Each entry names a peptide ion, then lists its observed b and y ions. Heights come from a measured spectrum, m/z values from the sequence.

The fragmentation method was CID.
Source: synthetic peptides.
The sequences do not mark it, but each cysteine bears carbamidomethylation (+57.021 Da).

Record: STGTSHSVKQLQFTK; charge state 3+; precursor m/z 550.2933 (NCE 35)
add_peak(189.087, 4) (b2)
add_peak(198.118, 1) (y3^2+)
add_peak(246.108, 1) (b3)
add_peak(248.160, 1) (y2)
add_peak(262.147, 1) (y4^2+)
add_peak(286.127, 1) (b6^2+)
add_peak(347.156, 1) (b4)
add_peak(379.177, 1) (b8^2+)
add_peak(382.719, 1) (y6^2+)
add_peak(395.229, 1) (y3)
add_peak(434.188, 2) (b5)
add_peak(446.766, 2) (y7^2+)
add_peak(496.300, 1) (y8^2+)
add_peak(507.254, 2) (b10^2+)
add_peak(523.287, 4) (y4)
add_peak(539.816, 4) (y9^2+)
add_peak(563.796, 1) (b11^2+)
add_peak(571.247, 1) (b6)
add_peak(608.346, 3) (y10^2+)
add_peak(627.826, 1) (b12^2+)
add_peak(636.372, 2) (y5)
add_peak(651.862, 7) (y11^2+)
add_peak(658.279, 1) (b7)
add_peak(701.360, 1) (b13^2+)
add_peak(702.386, 7) (y12^2+)
add_peak(730.896, 100) (y13^2+)
add_peak(751.884, 5) (b14^2+)
add_peak(757.348, 1) (b8)
add_peak(764.430, 3) (y6)
add_peak(781.420, 4) (y14^2+)
add_peak(885.442, 1) (b9)
add_peak(892.525, 1) (y7)
add_peak(991.594, 1) (y8)
add_peak(1013.501, 1) (b10)
add_peak(1078.625, 1) (y9)
add_peak(1126.585, 1) (b11)

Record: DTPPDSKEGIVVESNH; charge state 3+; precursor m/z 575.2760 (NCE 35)
add_peak(156.077, 1) (y1)
add_peak(179.079, 1) (y3^2+)
add_peak(217.082, 8) (b2)
add_peak(270.120, 4) (y2)
add_peak(293.135, 7) (y5^2+)
add_peak(314.135, 2) (b3)
add_peak(342.669, 23) (y6^2+)
add_peak(357.152, 13) (y3)
add_peak(371.174, 2) (b7^2+)
add_peak(399.211, 5) (y7^2+)
add_peak(411.187, 3) (b4)
add_peak(435.696, 4) (b8^2+)
add_peak(464.206, 5) (b9^2+)
add_peak(486.194, 45) (y4)
add_peak(492.243, 8) (y9^2+)
add_peak(520.748, 18) (b10^2+)
add_peak(526.214, 10) (b5)
add_peak(556.291, 49) (y10^2+)
add_peak(570.283, 1) (b11^2+)
add_peak(585.263, 58) (y5)
add_peak(599.807, 8) (y11^2+)
add_peak(613.246, 7) (b6)
add_peak(619.817, 30) (b12^2+)
add_peak(657.320, 8) (y12^2+)
add_peak(684.331, 59) (y6)
add_peak(684.338, 59) (b13^2+)
add_peak(705.847, 43) (y13^2+)
add_peak(727.854, 14) (b14^2+)
add_peak(741.341, 13) (b7)
add_peak(754.373, 100) (y14^2+)
add_peak(784.876, 15) (b15^2+)
add_peak(797.415, 4) (y7)
add_peak(854.437, 2) (y8)
add_peak(870.384, 2) (b8)
add_peak(927.405, 4) (b9)
add_peak(983.479, 1) (y9)
add_peak(1040.490, 15) (b10)
add_peak(1111.574, 1) (y10)
add_peak(1139.558, 4) (b11)
add_peak(1198.606, 1) (y11)
add_peak(1238.626, 1) (b12)

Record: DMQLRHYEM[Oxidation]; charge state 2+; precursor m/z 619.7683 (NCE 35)
add_peak(247.075, 4) (b2)
add_peak(295.096, 4) (y2)
add_peak(298.113, 1) (y4^2+)
add_peak(375.133, 6) (b3)
add_peak(376.163, 1) (y5^2+)
add_peak(391.192, 4) (b6^2+)
add_peak(432.705, 1) (y6^2+)
add_peak(458.159, 16) (y3)
add_peak(472.724, 14) (b7^2+)
add_peak(488.217, 15) (b4)
add_peak(496.735, 11) (y7^2+)
add_peak(537.245, 100) (b8^2+)
add_peak(562.255, 58) (y8^2+)
add_peak(595.218, 13) (y4)
add_peak(644.318, 19) (b5)
add_peak(751.319, 17) (y5)
add_peak(781.377, 29) (b6)
add_peak(864.403, 14) (y6)
add_peak(944.441, 23) (b7)
add_peak(992.462, 5) (y7)
add_peak(1073.483, 11) (b8)